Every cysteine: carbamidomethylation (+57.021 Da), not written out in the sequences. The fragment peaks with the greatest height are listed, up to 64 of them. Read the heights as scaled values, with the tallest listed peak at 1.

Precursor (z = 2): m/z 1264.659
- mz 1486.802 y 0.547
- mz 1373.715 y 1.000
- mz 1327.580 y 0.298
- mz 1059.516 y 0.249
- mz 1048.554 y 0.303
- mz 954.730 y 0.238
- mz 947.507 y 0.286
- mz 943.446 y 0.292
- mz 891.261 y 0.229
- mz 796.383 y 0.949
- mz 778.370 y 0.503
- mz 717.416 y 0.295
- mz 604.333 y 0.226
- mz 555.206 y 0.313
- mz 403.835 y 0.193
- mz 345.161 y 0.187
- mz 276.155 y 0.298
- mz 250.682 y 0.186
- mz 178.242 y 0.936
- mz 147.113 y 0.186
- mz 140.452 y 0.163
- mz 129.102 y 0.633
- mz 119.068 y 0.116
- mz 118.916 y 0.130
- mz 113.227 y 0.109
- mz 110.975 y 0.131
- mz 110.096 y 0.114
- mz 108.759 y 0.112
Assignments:
129.10 → y1-H2O
147.11 → y1
276.16 → y2
555.21 → b5
604.33 → y5
717.42 → y6
778.37 → b7-H2O
796.38 → b7
943.45 → b8
947.51 → y8
1048.55 → y9
1373.72 → y12
1486.80 → y13
Suggested sequence: (pyro)-EVNDDKLFVLPDITTELSQLEK 70%
Precursor neutral mass: 2527.303 Da

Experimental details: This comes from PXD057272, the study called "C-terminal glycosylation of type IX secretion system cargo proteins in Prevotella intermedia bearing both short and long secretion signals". Sample: Prevotella intermedia ATCC 25611 = DSM 20706. Experimental condition: strain: ATCC 25611; medium: brain-heart infusion and tryptic soy broth with hemin, vitamin K and cysteine; time: 24 h growth. The protease used was trypsin. The instrument in this experiment was Orbitrap Fusion Lumos.